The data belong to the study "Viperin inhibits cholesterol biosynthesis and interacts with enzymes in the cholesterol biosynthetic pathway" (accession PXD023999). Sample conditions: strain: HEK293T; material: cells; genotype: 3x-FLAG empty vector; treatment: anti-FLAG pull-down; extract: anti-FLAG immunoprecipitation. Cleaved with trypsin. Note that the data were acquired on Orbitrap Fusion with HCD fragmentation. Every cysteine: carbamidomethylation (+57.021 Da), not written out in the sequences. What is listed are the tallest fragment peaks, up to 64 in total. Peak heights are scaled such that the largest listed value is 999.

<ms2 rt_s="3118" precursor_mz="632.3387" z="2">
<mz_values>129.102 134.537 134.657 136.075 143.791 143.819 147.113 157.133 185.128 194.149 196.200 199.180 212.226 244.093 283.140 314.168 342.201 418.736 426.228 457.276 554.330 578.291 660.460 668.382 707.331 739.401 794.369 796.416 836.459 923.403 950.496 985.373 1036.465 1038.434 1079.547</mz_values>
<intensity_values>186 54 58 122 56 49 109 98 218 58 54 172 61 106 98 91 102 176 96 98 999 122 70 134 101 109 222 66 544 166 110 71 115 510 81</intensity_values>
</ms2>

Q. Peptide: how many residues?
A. The peptide is 13 residues long.

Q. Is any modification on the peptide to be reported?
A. None.

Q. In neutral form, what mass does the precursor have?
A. 1262.663 Da = 2 × (m/z − 1.00728).

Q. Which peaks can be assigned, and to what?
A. y1 = 147.11; y5 = 457.28; y6 = 554.33; y7 = 668.38; y8 = 739.40; y9 = 836.46; y9²⁺ = 418.74; y10 = 950.50; y11 = 1079.55; b2 = 185.13; b3 = 314.17; y1-H2O = 129.10; b6-H2O = 578.29; a2 = 157.13; internal EN = 244.09; internal NPA = 283.14

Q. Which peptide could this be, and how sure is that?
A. IAENPANPPVGGK
Estimated probability: 0.99

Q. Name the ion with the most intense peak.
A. The ion at m/z 554.330 is y6, corresponding to the last 6 residues (PPVGGK), charge 1+.

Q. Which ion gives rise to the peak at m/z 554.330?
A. For m/z 554.330, the assignment is y6: the last 6 residues (PPVGGK), charge 1+.

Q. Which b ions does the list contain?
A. b2 and b3.